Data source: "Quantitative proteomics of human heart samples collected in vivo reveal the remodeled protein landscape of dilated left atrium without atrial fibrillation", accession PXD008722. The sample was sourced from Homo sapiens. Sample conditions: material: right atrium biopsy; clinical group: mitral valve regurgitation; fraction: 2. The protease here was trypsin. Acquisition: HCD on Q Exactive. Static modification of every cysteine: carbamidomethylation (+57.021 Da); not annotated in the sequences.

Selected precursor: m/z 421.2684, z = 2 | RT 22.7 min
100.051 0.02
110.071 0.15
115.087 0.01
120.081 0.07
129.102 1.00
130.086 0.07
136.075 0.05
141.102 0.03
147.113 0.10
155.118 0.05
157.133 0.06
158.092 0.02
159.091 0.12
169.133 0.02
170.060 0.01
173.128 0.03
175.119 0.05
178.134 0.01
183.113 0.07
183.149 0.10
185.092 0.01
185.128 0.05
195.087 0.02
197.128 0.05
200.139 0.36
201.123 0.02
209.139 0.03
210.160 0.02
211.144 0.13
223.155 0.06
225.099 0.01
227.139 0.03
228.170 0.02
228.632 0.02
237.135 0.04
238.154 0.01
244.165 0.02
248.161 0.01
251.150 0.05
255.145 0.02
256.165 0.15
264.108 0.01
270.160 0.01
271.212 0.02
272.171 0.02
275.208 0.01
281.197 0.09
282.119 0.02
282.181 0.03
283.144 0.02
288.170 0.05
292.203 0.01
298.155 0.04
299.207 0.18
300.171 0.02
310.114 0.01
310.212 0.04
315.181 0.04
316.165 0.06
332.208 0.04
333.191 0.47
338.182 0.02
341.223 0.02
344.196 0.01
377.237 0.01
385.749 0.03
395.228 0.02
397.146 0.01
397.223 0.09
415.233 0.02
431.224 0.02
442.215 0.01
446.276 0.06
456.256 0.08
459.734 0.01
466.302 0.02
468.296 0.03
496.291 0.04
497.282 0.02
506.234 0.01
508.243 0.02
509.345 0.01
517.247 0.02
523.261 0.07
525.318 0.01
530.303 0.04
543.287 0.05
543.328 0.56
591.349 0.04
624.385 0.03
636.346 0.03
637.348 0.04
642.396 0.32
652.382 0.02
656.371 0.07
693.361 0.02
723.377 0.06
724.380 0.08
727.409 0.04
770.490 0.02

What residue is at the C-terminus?
Lysine, K.

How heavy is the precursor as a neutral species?
Multiplying (m/z − 1.00728) by 2 gives a neutral mass of 840.522 Da.

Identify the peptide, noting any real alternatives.
AKVPIWK
Certainty: 0.99

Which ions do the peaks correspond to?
[(129.102, "y1-H2O"), (543.328, "y4"), (333.191, "y2"), (200.139, "b2"), (642.396, "y5"), (299.207, "b3"), (211.144, "int(PI)"), (159.091, "imm. W"), (183.149, "int(PI-CO)"), (147.113, "y1"), (281.197, "b3-H2O"), (397.223, "int(PIW)"), (130.086, "y1-NH3"), (183.113, "b2-NH3"), (446.276, "y3"), (316.165, "y2-NH3"), (197.128, "int(VP)"), (310.212, "int(VPI)"), (315.181, "y2-H2O"), (496.291, "int(VPIW)"), (385.749, "y6++"), (282.181, "b3-NH3"), (169.133, "int(VP-CO)"), (271.212, "a3"), (272.171, "y4++"), (770.490, "y6"), (228.170, "int(KV)"), (300.171, "int(IW)"), (509.345, "b5"), (525.318, "y4-H2O"), (377.237, "y6-NH3++")]